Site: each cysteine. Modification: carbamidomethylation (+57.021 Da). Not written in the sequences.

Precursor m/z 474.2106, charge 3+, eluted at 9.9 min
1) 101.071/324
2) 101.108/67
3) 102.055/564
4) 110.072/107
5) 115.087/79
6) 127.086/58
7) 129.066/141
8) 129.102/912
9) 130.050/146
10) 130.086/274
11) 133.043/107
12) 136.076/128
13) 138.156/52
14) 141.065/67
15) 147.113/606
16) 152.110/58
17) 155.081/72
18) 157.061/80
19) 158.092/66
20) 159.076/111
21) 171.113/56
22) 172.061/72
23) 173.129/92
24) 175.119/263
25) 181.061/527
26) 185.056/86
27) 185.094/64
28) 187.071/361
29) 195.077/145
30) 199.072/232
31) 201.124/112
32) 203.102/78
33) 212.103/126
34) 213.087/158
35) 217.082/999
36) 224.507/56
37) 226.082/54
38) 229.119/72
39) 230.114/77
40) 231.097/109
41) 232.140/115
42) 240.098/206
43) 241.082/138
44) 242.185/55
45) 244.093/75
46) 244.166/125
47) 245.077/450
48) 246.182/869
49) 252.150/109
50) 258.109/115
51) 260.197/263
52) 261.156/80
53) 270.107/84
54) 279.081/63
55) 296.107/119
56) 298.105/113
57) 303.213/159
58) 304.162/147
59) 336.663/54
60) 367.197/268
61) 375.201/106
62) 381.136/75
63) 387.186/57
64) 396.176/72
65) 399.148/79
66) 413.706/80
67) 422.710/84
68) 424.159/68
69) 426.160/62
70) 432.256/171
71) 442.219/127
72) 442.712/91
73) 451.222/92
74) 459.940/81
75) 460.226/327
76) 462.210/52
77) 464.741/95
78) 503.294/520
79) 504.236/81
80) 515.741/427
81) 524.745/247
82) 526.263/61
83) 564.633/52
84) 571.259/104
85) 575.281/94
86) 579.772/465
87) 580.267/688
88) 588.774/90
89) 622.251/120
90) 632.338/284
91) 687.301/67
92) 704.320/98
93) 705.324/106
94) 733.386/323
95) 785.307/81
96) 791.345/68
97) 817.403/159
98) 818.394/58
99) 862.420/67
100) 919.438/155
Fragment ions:
147.113	y1
303.213	y2
152.110	y2²⁺
432.256	y3
503.294	y4
252.150	y4²⁺
632.338	y5
733.386	y6
367.197	y6²⁺
862.420	y7
919.438	y8
460.226	y8²⁺
524.745	y9²⁺
588.774	y10²⁺
245.077	b2
129.102	y1-H2O
130.086	y1-NH3
422.710	y7-H2O²⁺
451.222	y8-H2O²⁺
515.741	y9-H2O²⁺
579.772	y10-H2O²⁺
580.267	y10-NH3²⁺
217.082	a2
101.071	imm(Q)
101.108	imm(K)
102.055	imm(E)
First choice: DEQEGETEAERK (confidence 0.99)
Share of listed intensity explained: 50%
Bonds covered: 10 of 11
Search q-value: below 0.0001
Protein's organism: Mus musculus
Order not fixed by the main ion series: D1-E2

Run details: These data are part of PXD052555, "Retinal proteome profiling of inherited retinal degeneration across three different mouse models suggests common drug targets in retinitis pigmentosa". This one is from Mus musculus. Recorded for this sample: material: retina; genotype: wild type; health: healthy; time: postnatal day 38; setting: dark rearing to postnatal day 28, then cyclic light rearing for 9 days; sex: female. Digestion of the proteins employed trypsin. MS/MS on Q Exactive, fragmentation by HCD.